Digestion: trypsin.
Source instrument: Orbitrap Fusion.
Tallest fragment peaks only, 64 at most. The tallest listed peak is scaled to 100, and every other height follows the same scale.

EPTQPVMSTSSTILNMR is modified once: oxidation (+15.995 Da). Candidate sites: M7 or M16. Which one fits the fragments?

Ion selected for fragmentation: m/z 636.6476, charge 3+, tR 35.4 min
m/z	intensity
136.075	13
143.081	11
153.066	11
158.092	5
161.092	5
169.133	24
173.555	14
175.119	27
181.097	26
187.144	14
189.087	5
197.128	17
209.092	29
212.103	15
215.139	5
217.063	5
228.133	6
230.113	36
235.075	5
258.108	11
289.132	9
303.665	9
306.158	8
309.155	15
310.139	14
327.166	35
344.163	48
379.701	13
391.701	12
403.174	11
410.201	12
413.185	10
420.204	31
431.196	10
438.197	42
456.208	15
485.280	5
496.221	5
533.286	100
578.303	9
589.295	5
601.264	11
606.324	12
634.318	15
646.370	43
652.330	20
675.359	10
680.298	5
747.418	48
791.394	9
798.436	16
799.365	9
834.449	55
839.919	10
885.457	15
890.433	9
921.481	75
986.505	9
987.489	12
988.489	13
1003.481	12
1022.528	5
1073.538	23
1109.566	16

There is a fit between y4 at 533.286, y7 at 834.449 and y8 at 921.481 and M7, and none between y4 at 533.286, y7 at 834.449 and y8 at 921.481 and M16. The modification is on M7: EPTQPVM[Oxidation]STSSTILNMR.

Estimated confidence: 0.99
Fragment annotation:
y1-NH3 158.09
int. ST-CO 161.09
int. PV-CO 169.13
y1 175.12
int. TI-CO 187.14
int. ST 189.09
int. PV 197.13
b2-H2O 209.09
int. TQ-H2O 212.10
int. TI 215.14
int. M[Oxidation]S-H2O 217.06
int. LN 228.13
int. TQ 230.11
int. M[Oxidation]S 235.08
y2-NH3 289.13
y2 306.16
int. PTQ-H2O 309.16
b3-H2O 310.14
int. PTQ 327.17
int. PVM[Oxidation] 344.16
y3-NH3 403.17
y3 420.20
int. PVM[Oxidation]S 431.20
b4-H2O 438.20
b4 456.21
y4 533.29
b6-H2O 634.32
y5 646.37
b6 652.33
y6 747.42
b7 799.37
y7 834.45
y8 921.48
y9 1022.53
y10 1109.57